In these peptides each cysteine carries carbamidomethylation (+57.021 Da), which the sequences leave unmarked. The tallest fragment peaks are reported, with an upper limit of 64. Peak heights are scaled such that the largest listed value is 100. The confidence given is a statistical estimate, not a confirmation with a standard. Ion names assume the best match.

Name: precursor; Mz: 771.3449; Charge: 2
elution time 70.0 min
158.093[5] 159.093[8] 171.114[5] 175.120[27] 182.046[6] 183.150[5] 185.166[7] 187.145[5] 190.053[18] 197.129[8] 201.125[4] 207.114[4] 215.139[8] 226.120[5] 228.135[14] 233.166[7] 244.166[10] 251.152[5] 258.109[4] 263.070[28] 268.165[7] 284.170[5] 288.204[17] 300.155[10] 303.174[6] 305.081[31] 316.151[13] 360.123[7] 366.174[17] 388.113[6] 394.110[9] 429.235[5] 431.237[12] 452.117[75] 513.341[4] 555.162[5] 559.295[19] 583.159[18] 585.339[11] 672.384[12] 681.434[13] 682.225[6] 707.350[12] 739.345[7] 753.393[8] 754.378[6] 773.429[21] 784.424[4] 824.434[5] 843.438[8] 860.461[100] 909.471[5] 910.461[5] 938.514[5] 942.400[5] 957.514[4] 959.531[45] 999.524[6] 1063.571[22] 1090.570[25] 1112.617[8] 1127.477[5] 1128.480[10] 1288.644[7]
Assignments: 158.093: y1-NH3 | 175.120: y1 | 187.145: internal TL-CO | 190.053: b1 | 197.129: internal TL-H2O | 215.139: internal TL | 263.070: internal DM(+15.99) | 303.174: y2 | 305.081: b2 | 394.110: internal DM(+15.99)M | 431.237: y3 | 452.117: b3 | 555.162: a4 | 559.295: y4 | 583.159: b4 | 672.384: y5 | 682.225: b5 | 739.345: p-CH4SO++ | 773.429: y6 | 843.438: y7-NH3 | 860.461: y7 | 959.531: y8 | 1090.570: y9
Top hit: (+42.01)-M(+15.99)DM(+15.99)MVSTLQQQR
Confidence: firm
Other possibilities: nothing close
Chemical formula: C60H104N18O23S3 | Calculated monoisotopic mass: 1540.6684 Da | Precursor mass error: +4.4 ppm | Matched intensity: 61% | Backbone bonds with an ion: 11 of 11 | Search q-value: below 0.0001 | Protein's organism: Bombyx mori | Measured neutral mass: 1540.675 Da | Residues the ladder does not order: none

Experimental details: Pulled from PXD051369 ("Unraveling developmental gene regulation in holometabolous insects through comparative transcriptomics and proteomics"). Biological source: Bombyx mori. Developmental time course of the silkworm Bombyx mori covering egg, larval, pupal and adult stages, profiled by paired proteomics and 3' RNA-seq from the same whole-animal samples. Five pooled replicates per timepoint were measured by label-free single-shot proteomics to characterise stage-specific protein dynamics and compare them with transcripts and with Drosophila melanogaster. Sample details: material: whole animal; time: pupa, day 3 post-pupation; stage: pupa. Digestion enzyme: trypsin. Acquisition: HCD on Orbitrap Exploris 480.